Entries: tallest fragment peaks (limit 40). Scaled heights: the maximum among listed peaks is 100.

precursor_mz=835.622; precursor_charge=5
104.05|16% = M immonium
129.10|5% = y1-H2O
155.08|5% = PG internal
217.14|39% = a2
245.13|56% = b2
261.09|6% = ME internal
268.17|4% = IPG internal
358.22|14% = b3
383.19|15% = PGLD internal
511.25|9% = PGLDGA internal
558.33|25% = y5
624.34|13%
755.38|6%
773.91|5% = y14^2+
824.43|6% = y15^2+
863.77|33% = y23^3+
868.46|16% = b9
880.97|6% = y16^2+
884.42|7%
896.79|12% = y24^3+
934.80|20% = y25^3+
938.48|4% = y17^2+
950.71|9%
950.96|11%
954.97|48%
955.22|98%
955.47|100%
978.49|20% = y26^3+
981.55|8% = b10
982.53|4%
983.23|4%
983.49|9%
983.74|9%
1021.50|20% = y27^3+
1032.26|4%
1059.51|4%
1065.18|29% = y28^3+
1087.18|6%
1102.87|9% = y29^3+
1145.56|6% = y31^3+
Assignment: MLIPGLDGAIMEMNVGEERELDLTAENAFGKRDPSQVK - 90%
Monoisotopic mass: 4173.0545 Da
Bonds covered: 15 of 37
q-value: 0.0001
From protein: peptidylprolyl isomerase (slyD, Q6LZQ2)
Position in protein: 51-88
Protein's organism: Methanococcus maripaludis
Order taken from the database: M1-L2, P4-D7, G8-A9, G16-L21, A25-D33, P34-K38

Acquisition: The study's record names Nitratidesulfovibrio vulgaris str. Hildenborough and Methanococcus maripaludis S2. Conditions of this sample: treatment: monoculture; material: whole cells; medium: CCMA medium, anaerobic, 37 °C; time: stationary phase. The peptides come from proteins digested with trypsin. Recorded with HCD fragmentation (instrument: Orbitrap Exploris 480).